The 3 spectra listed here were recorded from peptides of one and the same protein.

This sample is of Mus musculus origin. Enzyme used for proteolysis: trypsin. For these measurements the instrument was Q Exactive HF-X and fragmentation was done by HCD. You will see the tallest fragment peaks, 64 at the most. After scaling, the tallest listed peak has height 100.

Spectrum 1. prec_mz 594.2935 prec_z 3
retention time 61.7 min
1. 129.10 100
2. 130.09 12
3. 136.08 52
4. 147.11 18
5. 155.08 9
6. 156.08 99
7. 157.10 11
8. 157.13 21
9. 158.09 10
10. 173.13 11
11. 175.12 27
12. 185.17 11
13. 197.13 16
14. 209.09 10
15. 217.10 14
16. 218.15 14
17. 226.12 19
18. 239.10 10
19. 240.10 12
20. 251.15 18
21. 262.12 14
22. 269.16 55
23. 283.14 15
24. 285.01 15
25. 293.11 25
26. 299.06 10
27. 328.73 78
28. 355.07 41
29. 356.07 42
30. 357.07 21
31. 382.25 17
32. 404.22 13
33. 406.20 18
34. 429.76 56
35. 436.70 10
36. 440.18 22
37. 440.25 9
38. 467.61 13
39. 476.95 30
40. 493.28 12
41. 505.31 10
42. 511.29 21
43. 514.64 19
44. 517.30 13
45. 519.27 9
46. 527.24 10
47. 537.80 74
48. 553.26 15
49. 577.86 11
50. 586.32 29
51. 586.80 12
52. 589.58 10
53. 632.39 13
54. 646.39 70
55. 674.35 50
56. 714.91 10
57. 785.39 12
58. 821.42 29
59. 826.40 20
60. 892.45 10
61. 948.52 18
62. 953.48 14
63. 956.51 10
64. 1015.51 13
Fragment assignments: 136.08 is imm. Y; 156.08 is y1; 251.15 is y2-18; 262.12 is b2; 269.16 is y2; 382.25 is y3; 406.20 is YEI internal; 436.70 is b7-17(2+); 440.18 is FYE internal; 493.28 is y4-18; 511.29 is y4; 553.26 is FYEI internal; 674.35 is y5; 821.42 is y6; 892.45 is y7
Interpretation: FNKEQQNAFYEILH (very high)

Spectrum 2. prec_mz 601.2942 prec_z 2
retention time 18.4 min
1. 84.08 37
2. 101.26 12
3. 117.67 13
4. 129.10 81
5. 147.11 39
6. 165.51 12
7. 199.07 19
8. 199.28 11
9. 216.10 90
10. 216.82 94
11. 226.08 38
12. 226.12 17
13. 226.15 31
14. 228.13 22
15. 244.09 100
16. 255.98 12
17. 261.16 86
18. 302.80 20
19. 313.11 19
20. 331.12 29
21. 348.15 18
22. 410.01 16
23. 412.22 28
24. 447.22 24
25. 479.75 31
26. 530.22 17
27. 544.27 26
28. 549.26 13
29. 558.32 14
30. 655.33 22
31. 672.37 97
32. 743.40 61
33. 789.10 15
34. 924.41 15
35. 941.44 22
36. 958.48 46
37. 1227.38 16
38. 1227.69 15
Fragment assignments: 84.08 is imm. K-17; 129.10 is y1-18; 147.11 is y1; 216.10 is a2; 226.08 is b2-18; 226.15 is PK internal; 244.09 is b2; 261.16 is y2; 313.11 is b3-18; 331.12 is b3; 412.22 is PKAD internal; 447.22 is y4; 479.75 is y9(2+); 530.22 is b5; 544.27 is y10(2+); 655.33 is y6-17; 672.37 is y6; 743.40 is y7; 924.41 is b9-17; 941.44 is b9; 958.48 is y9
Interpretation: NESQAPKADNK (very high)

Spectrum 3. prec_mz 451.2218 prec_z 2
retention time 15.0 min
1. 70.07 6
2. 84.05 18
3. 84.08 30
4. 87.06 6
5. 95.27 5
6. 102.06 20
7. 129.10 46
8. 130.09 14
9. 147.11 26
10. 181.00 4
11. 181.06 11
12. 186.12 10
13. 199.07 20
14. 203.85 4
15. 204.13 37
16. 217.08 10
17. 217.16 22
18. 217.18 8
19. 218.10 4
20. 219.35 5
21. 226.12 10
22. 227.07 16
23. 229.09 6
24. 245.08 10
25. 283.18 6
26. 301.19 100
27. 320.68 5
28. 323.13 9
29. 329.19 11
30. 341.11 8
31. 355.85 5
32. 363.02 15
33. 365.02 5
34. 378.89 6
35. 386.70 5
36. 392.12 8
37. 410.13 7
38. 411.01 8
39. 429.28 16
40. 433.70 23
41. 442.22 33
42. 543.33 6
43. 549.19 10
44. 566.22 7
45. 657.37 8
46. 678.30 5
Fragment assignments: 70.07 is imm. P; 84.05 is imm. E-18; 84.08 is imm. K-17; 87.06 is imm. N; 102.06 is a1; 129.10 is y1-18; 130.09 is y1-17; 147.11 is y1; 186.12 is y2-18; 204.13 is y2; 217.08 is a2; 227.07 is b2-18; 229.09 is NN internal; 245.08 is b2; 283.18 is y3-18; 301.19 is y3; 320.68 is y6-17(2+); 329.19 is y6(2+); 341.11 is b3-18; 386.70 is y7(2+); 429.28 is y4; 442.22 is p-18(2+); 543.33 is y5; 657.37 is y6
Interpretation: EDNNKPGK (very high)

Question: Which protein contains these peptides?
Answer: Immunoglobulin G-binding protein A (spa, P38507, Staphylococcus aureus).

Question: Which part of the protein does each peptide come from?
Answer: NESQAPKADNK (205-215), FNKEQQNAFYEILH (216-229), EDNNKPGK (329-336).

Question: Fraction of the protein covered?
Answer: The peptides include 33 of the 508 residues of the protein (6%).